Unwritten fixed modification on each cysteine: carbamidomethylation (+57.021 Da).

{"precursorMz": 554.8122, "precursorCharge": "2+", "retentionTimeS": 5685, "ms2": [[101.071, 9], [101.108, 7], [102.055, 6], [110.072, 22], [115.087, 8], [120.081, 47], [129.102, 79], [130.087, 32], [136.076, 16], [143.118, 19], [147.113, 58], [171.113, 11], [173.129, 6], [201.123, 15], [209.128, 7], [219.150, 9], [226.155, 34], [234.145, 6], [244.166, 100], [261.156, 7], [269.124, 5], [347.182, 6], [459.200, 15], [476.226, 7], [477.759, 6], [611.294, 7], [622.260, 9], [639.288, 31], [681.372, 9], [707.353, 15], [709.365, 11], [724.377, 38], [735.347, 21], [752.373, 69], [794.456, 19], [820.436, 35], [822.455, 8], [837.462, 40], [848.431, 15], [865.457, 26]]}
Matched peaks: 147.113 -> y1, 244.166 -> y2, 347.182 -> b2, 476.226 -> b3, 639.288 -> b4, 752.373 -> b5, 865.457 -> b6, 129.102 -> y1-H2O, 130.087 -> y1-NH3, 226.155 -> y2-H2O, 459.200 -> b3-NH3, 622.260 -> b4-NH3, 735.347 -> b5-NH3, 848.431 -> b6-NH3, 611.294 -> a4, 724.377 -> a5, 837.462 -> a6, 101.108 -> immonium K, 102.055 -> immonium E, 120.081 -> immonium F, 136.076 -> immonium Y
Call: (carb)-FREYLIPK
Conf.: 0.85
Formula: C53H81N13O13
Bonds covered: 6 of 7
Neutral mass: 1107.610 Da
Stretches of unproven order: F1-R2

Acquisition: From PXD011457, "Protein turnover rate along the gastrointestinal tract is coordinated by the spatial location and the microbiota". The sample under study is from Mus musculus. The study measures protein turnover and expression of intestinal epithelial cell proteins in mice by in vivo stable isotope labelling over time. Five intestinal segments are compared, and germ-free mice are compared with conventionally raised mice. Sample details: fraction: SAX fraction pH 11. Proteins were subjected to digestion with trypsin. Ion dissociation was performed by HCD.